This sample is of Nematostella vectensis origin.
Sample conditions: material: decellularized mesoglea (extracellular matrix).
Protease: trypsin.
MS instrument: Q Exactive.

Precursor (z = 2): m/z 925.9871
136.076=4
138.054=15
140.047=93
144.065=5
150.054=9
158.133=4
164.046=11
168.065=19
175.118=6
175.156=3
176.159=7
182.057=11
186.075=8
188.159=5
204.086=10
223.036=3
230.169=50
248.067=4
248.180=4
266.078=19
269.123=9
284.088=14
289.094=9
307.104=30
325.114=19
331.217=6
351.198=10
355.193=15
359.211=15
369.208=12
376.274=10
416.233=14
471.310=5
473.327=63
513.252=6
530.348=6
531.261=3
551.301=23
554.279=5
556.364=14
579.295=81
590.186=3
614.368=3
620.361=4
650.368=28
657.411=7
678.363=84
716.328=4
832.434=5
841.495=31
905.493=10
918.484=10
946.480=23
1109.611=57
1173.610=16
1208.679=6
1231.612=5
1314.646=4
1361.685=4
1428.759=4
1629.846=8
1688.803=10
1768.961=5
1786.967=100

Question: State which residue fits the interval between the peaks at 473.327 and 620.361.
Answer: The match is methionine (M) with oxidation: gap 147.034, residue mass 147.035.

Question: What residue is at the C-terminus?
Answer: K, that is, lysine.

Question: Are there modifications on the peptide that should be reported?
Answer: Modified: yes (a TMT 6/10/11-plex tag on the N-terminus, oxidation on M11 and a TMT 6/10/11-plex tag on K13).

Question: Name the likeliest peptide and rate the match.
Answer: (tmt)-EGYVPGNPSTM(ox)PK(tmt)
Estimated probability: 99%

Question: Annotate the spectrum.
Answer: immonium Y = 136.076; cleaved tag = 230.169; internal PGN = 269.123; a1 = 331.217; b1 = 359.211; y1 = 376.274; b2 = 416.233; y2 = 473.327; a3 = 551.301; y3-CH4SO = 556.364; b3 = 579.295; y3 = 620.361; a4 = 650.368; y4-CH4SO = 657.411; b4 = 678.363; b6 = 832.434; y6-CH4SO = 841.495; y6 = 905.493; a7 = 918.484; b7 = 946.480; y9-CH4SO = 1109.611; y9 = 1173.610; y10-CH4SO = 1208.679; b10 = 1231.612; b11-CH4SO = 1314.646; y12-CH4SO = 1428.759

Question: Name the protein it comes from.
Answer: Uncharacterized protein (NEMVEDRAFT_v1g238573, A7RIM6), residues 240 to 252.

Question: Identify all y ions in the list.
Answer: y1, y2, y3, y6 and y9.

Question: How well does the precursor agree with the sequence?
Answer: The theoretical value, m/z 925.9898, yields a relative error of -2.9 ppm.